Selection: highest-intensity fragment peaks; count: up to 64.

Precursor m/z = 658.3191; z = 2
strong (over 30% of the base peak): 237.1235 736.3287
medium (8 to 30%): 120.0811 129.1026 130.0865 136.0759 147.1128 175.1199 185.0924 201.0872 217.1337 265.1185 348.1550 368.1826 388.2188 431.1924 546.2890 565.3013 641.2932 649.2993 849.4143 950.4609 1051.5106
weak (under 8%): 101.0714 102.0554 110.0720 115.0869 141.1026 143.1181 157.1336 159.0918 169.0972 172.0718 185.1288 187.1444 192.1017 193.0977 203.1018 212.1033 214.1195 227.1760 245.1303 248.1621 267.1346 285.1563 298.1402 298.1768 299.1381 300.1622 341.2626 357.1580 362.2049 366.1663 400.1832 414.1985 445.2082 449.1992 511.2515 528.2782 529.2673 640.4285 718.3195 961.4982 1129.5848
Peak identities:
m/z 147.1128: y1+ +K
m/z 248.1621: y2+ +T
m/z 362.2049: y3+ +N
m/z 546.2890: y5+ +PS
m/z 649.2993: y6+ +C
m/z 736.3287: y7+ +S
m/z 849.4143: y8+ +I
m/z 950.4609: y9+ +T
m/z 1051.5106: y10+ +T
m/z 265.1185: b2+ +TY
m/z 366.1663: b3+ +T
m/z 129.1026: y1-H2O+
m/z 130.0865: y1-NH3+
m/z 528.2782: y5-H2O+
m/z 529.2673: y5-NH3+
m/z 718.3195: y7-H2O+
m/z 348.1550: b3-H2O+
m/z 449.1992: b4-H2O+
m/z 237.1235: a2+
m/z 185.0924: PS internal
m/z 203.1018: TT internal
m/z 400.1832: PSNT internal
m/z 136.0759: Imm-Y
Ranked matches:
  TYTTISCPSNTK (99%)
Molecular formula: C55H90N14O21S | Theoretical neutral mass: 1314.6126 Da | Matched intensity: 59% | Bond coverage: 9 of 11 | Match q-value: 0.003 | Neutral mass: 1314.624 Da | Residues the ladder does not order: T1-Y2, P8-S9

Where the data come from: Proteins were digested with trypsin. MS2 fragmentation method: HCD.